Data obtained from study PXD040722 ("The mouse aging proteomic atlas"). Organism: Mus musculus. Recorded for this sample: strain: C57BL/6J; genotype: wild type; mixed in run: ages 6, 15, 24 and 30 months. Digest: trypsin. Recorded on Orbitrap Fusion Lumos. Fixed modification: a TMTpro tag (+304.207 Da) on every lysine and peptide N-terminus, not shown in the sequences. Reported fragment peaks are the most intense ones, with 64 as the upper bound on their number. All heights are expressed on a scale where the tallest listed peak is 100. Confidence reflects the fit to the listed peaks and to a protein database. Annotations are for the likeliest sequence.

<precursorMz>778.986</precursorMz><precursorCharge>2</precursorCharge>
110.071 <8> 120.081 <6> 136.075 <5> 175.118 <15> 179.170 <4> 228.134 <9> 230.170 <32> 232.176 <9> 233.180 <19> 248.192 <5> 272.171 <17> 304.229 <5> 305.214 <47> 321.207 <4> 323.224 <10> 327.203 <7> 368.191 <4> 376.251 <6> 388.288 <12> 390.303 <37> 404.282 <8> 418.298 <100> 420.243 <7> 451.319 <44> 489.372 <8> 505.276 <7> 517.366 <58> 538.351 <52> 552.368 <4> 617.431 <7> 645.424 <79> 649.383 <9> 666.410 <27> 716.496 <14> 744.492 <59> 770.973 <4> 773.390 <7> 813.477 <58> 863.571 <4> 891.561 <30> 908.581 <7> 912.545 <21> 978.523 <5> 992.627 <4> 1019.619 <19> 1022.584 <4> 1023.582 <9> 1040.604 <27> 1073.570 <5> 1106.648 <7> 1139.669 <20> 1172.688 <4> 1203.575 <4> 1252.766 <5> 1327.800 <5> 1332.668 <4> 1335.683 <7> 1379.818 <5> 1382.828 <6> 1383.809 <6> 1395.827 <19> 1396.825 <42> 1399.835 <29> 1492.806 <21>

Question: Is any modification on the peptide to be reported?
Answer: No, none to report.

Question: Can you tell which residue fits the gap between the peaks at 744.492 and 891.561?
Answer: The distance between the peaks is 147.069, which fits the residue mass of phenylalanine (F), 147.068.

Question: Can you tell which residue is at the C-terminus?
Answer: Lysine [K].

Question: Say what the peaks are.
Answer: y1+ (451.319) | y2+ (538.351) | y3+ (666.410) | y4+ (813.477) | y5+ (912.545) | y6+ (1040.604) | y7+ (1139.669) | b1+ (418.298) | b2+ (517.366) | b3+ (645.424) | b4+ (744.492) | b5+ (891.561) | b6+ (1019.619) | b7+ (1106.648) | y3-NH3+ (649.383) | y6-H2O+ (1022.584) | y6-NH3+ (1023.582) | a1+ (390.303) | a2+ (489.372) | a3+ (617.431) | a4+ (716.496) | a5+ (863.571) | int VQ (228.134) | int VQV (327.203) | immonium F (120.081) | intact tag (305.214)

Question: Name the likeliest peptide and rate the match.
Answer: {"LVQVFQSK": 0.99}

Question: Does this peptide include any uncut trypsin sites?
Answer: It has none.

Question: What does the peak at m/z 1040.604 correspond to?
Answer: m/z 1040.604, ion y6+, the last 6 residues (QVFQSK), charge 1+.